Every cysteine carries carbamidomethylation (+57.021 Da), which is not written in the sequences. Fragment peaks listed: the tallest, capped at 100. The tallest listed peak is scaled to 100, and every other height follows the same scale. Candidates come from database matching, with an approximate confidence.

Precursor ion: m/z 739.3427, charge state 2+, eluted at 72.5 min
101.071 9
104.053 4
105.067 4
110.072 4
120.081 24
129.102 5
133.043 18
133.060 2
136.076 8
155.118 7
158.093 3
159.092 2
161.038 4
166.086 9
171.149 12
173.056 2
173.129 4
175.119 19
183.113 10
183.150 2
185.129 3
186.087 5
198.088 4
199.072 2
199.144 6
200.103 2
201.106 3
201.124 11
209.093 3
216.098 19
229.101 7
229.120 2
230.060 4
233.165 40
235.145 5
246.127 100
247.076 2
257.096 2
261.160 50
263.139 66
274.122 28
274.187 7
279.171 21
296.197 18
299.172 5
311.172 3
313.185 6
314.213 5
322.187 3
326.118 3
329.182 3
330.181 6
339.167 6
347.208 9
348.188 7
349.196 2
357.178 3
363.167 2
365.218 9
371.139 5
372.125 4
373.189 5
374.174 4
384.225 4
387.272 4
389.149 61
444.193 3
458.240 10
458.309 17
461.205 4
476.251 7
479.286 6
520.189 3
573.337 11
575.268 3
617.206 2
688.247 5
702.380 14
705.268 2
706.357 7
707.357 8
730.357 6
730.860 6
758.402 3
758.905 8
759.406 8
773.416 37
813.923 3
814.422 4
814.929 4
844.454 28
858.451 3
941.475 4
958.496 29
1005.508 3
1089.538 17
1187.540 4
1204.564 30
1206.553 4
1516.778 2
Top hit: CLDMNAAEDAIVR, confident, 99%
Error: +0.5 ppm; Share of listed intensity explained: 46%; Bonds covered: 11 of 12; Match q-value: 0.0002; Order taken from the database: C1-L2
Peaks accounted for: 175.119 = y1; 274.187 = y2; 387.272 = y3; 458.309 = y4; 573.337 = y5; 702.380 = y6; 773.416 = y7; 844.454 = y8; 958.496 = y9; 1089.538 = y10; 1204.564 = y11; 274.122 = b2; 389.149 = b3; 520.189 = b4; 705.268 = b6; 158.093 = y1-NH3; 941.475 = y9-NH3; 1187.540 = y11-NH3; 371.139 = b3-H2O; 617.206 = b5-NH3; 688.247 = b6-NH3; 133.043 = a1; 246.127 = a2; 185.129 = int(AI); 186.087 = int(NA); 201.124 = int(LD-CO); 229.120 = int(LD); 247.076 = int(DM); 104.053 = imm M

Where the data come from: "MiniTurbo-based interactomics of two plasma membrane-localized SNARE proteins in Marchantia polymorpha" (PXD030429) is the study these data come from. The sample was obtained from Marchantia polymorpha. The enzyme used for digestion was trypsin. The measurements used Q Exactive as the mass spectrometer and HCD for fragmentation.